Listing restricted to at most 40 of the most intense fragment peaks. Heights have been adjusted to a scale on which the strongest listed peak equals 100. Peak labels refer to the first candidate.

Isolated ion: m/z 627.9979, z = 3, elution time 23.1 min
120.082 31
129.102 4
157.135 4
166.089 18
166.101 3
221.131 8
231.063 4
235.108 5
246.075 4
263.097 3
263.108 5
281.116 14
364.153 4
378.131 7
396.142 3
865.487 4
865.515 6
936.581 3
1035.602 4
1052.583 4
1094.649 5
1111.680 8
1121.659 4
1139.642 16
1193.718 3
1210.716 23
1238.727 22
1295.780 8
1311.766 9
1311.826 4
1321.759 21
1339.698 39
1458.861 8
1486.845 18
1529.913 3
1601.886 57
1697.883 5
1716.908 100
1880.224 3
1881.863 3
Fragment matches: 120.082 imm(F) | 157.135 a2 | 166.089 y1 | 231.063 int. DD | 281.116 y2 | 364.153 int. TFD | 378.131 y3-H2O | 396.142 y3 | 865.487 b9-NH3 | 1035.602 b11-NH3 | 1111.680 a12 | 1121.659 b12-H2O | 1139.642 b12 | 1238.727 b13 | 1321.759 b14-H2O | 1458.861 a15 | 1486.845 b15 | 1601.886 b16 | 1697.883 y16 | 1716.908 b17
Likeliest peptide: AIASRVRGAVASVTFDDF [90%]
Modifications: none
Formula: C83H132N24O26
Theoretical neutral mass: 1880.9745 Da
Protein: Major vault protein (MVP, Q14764)
Species: Homo sapiens
Observed mass: 1880.972 Da
Residues whose order the peaks leave open: A1-I2, A3-S12, T14-F15

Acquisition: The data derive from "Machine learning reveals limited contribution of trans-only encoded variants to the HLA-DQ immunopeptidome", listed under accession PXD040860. The biological source of the sample is Homo sapiens. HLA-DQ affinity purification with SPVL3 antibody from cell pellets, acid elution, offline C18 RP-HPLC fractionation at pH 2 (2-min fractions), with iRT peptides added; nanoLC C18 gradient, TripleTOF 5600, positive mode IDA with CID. Conditions of this sample: run type: fraction series; strain: IHW09090; material: HLA-homozygous B lymphoblastoid cells; medium: RPMI with 15% fetal bovine serum and sodium pyruvate; extract: HLA-DQ-bound peptides (SPVL3 antibody affinity eluate); fraction: RP-HPLC fraction 24. Data were acquired on peptides that had not been treated with a protease. Mass spectrometer: TripleTOF 5600.